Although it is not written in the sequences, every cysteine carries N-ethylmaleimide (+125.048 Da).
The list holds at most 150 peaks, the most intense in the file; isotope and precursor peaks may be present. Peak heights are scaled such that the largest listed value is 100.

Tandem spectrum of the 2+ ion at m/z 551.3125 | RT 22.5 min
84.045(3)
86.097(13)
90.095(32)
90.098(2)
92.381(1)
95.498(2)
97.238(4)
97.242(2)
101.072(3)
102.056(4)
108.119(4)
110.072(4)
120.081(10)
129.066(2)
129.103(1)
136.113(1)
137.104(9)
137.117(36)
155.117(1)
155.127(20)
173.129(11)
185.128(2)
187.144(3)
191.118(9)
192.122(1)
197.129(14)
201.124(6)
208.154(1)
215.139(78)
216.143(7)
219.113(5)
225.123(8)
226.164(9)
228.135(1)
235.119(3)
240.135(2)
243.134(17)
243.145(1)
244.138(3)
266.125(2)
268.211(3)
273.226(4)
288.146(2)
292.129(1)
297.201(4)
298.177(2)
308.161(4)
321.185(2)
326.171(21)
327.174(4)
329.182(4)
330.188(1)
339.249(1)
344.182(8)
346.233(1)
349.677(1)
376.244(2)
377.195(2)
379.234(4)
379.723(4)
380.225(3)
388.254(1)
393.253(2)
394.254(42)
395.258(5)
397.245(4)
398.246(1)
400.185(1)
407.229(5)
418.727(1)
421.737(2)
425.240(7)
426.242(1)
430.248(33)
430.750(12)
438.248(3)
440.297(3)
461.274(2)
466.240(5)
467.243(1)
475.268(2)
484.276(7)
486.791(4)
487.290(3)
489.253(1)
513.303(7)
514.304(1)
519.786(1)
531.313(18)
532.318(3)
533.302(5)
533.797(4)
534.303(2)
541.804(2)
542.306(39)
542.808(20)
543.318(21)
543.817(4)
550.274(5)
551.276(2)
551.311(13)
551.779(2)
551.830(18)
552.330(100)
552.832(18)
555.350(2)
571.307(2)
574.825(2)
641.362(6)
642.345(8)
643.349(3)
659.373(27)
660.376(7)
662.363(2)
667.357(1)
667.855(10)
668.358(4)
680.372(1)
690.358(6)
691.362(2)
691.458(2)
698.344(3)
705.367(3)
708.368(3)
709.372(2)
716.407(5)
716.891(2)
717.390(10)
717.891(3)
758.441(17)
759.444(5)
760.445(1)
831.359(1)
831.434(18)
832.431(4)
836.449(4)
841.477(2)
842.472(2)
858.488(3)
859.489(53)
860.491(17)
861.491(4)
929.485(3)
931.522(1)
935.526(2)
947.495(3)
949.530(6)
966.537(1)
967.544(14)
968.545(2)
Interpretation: EITVQHPAAK[Label:13C(6)15N(2)] (secure, 99%)
Calculated mass: 1100.6070 Da; Error: +3.2 ppm; Protein match: T-complex protein 1 subunit gamma (CCT3, P48605); Position in protein: 70-79; Protein's organism: Drosophila melanogaster; Neutral mass: 1100.610 Da
Peak identities: 155.127 = y1 | 226.164 = y2 | 297.201 = y3 | 394.254 = y4 | 531.313 = y5 | 659.373 = y6 | 758.441 = y7 | 379.723 = y7++ | 859.489 = y8 | 430.248 = y8++ | 486.791 = y9++ | 243.134 = b2 | 344.182 = b3 | 571.307 = b5 | 708.368 = b6 | 947.495 = b9 | 137.117 = y1-H2O | 208.154 = y2-H2O | 376.244 = y4-H2O | 642.345 = y6-NH3 | 841.477 = y8-H2O | 421.737 = y8-NH3++ | 225.123 = b2-H2O | 326.171 = b3-H2O | 425.240 = b4-H2O | 690.358 = b6-H2O | 929.485 = b9-H2O | 102.056 = a1 | 215.139 = a2 | 543.318 = a5 | 680.372 = a6 | 542.306 = p-H2O++ | 551.311 = p++ | 173.129 = TV-CO internal | 201.124 = TV internal | 228.135 = VQ internal | 235.119 = HP internal | 240.135 = PAA internal | 266.125 = QH internal | 329.182 = TVQ internal | 377.195 = HPAA internal | 466.240 = TVQH internal | 84.045 = imm(E-H2O) | 86.097 = imm(L/I) | 101.072 = imm(Q) | 110.072 = imm(H) | 216.143 = a2 13C | 244.138 = b2 13C | 327.174 = b3-H2O 13C | 330.188 = TVQ internal 13C | 380.225 = y7++ 13C | 395.258 = y4 13C | 426.242 = b4-H2O 13C | 430.750 = y8++ 13C | 467.243 = TVQH internal 13C | 487.290 = y9++ 13C | 532.318 = y5 13C | 542.808 = p-H2O++ 13C | 643.349 = y6-NH3 13C | 660.376 = y6 13C | 691.362 = b6-H2O 13C | 709.372 = b6 13C | 759.444 = y7 13C | 760.445 = y7 13C2 | 860.491 = y8 13C | 861.491 = y8 13C2

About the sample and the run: Species: Drosophila melanogaster. Recorded for this sample: strain: S2R+; material: cells; silac mix: Hakai knockdown (heavy) vs lacZ control knockdown (light), forward. Digest: trypsin. Instrument: Q Exactive Plus (fragmentation by HCD).